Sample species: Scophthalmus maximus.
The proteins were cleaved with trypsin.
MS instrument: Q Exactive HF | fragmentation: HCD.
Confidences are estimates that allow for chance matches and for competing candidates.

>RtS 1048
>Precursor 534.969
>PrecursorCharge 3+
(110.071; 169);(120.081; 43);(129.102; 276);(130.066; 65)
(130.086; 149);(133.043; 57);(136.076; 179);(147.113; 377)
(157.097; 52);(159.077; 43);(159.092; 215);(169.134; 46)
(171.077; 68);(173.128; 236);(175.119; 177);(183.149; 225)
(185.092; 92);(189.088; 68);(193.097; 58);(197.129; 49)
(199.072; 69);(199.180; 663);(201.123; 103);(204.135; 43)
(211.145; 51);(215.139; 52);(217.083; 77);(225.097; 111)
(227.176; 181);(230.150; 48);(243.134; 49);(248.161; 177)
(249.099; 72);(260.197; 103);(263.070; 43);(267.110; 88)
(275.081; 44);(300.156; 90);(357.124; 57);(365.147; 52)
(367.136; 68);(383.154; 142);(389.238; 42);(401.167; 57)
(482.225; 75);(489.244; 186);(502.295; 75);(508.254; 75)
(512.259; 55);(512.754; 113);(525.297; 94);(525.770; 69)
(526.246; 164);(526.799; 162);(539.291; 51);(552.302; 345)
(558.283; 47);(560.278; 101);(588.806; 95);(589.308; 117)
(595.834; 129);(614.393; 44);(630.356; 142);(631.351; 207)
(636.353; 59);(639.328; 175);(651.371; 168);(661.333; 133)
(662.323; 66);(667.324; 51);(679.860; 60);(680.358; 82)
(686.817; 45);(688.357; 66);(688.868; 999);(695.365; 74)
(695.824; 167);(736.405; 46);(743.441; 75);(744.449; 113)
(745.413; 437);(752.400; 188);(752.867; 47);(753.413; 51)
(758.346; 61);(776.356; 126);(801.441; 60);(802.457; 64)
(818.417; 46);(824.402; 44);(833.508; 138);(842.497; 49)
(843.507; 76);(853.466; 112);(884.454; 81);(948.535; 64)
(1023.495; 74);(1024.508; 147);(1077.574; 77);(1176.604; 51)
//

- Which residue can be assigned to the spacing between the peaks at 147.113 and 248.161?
  A gap of 101.048 fits threonine (T), residue mass 101.048.

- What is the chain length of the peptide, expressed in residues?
  The peptide is 14 residues long.

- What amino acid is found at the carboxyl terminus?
  Residue: lysine (K).

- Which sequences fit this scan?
  1. LLDALEDQ[Deamidated]KTVKTK, probable, 95%

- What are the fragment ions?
  * 147.113 = y_1
* 248.161 = y_2
* 833.508 = y_7
* 948.535 = y_8
* 1077.574 = y_9
* 539.291 = y_9^2+
* 595.834 = y_10^2+
* 631.351 = y_11^2+
* 688.868 = y_12^2+
* 745.413 = y_13^2+
* 227.176 = b_2
* 129.102 = y_1-H2O
* 130.086 = y_1-NH3
* 230.150 = y_2-H2O
* 679.860 = y_12-H2O^2+
* 680.358 = y_12-NH3^2+
* 736.405 = y_13-H2O^2+
* 199.180 = a_2
* 300.156 = LDA internal

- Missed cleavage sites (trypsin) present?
  2 left uncut: after K9 and K12.

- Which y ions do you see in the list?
  y1, y2, y7, y8, y9, y10, y11, y12 and y13.

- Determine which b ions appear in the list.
  b2.